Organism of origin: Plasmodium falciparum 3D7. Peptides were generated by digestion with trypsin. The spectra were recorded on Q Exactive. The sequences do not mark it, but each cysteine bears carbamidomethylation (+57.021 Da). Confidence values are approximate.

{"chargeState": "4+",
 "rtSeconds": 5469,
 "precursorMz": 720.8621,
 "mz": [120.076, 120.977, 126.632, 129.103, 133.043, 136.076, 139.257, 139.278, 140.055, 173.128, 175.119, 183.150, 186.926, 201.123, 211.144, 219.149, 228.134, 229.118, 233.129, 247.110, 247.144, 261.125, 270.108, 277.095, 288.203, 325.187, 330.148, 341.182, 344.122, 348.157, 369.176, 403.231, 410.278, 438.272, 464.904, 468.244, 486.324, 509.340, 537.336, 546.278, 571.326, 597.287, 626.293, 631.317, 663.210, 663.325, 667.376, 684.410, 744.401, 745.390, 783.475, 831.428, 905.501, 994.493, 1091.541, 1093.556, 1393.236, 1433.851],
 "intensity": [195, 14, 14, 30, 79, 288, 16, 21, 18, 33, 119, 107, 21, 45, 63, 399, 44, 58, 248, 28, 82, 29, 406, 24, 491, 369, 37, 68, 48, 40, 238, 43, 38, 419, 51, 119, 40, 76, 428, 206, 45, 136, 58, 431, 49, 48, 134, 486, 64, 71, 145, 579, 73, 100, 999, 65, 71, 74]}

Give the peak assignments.
y9	1091.54
y7	831.43
y2	288.20
b6	684.41
y5	631.32
PLNLV internal	537.34
PLNL internal	438.27
PGD internal	270.11
a2	219.15
PLN internal	325.19
Imm-Y	136.08
PY-28 internal	233.13
VPGD internal	369.18
y9(2+)	546.28
b7	783.48
PGDVVE internal	597.29
b6-17	667.38
y1	175.12
PGDVV internal	468.24
PL-28 internal	183.15
y8	994.49
b2	247.14
Imm-C(cam)	133.04
y6	744.40
PL internal	211.14
VE internal	229.12
y10(2+)	626.29
NND internal	344.12
b5	571.33
SL internal	201.12
LN internal	228.13
y3	403.23
PYS internal	348.16
PYS-18 internal	330.15
SL-28 internal	173.13
PY internal	261.13

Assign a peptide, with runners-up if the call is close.
FVPLNLVPGDVVEYSCPYSLNNDIR
Est. probability: 0.99